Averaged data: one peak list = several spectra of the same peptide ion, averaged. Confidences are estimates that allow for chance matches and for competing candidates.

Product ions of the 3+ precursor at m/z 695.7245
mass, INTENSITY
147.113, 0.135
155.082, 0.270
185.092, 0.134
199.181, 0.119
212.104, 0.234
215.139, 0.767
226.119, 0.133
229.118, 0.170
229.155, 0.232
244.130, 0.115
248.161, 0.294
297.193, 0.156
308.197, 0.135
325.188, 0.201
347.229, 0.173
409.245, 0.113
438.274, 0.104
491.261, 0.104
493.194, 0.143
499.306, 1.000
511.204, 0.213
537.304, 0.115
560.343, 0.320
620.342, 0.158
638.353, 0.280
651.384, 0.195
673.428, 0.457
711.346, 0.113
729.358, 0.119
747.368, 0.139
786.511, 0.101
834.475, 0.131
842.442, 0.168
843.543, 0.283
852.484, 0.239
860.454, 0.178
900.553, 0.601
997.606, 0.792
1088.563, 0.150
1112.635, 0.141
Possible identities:
1. GPASTLYGILDPGGLINVVTK (99%)
Modifications: none
Chemical formula: C95H157N23O29
Bond coverage: 13 of 20
Labelled peaks:
y1+	147.11
y2+	248.16
y3+	347.23
y5+	560.34
y6+	673.43
y7+	786.51
y9+	900.55
y10+	997.61
y10++	499.31
y11+	1112.64
b2+	155.08
b3+	226.12
b8+	747.37
b9+	860.45
b11+	1088.56
y4-NH3++	215.14
b8-H2O+	729.36
b9-H2O+	842.44
int PGG	212.10
int LD	229.12
int PGGL	325.19
int PGGLI	438.27

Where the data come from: The sample was taken from Escherichia coli. Ion dissociation was performed by HCD.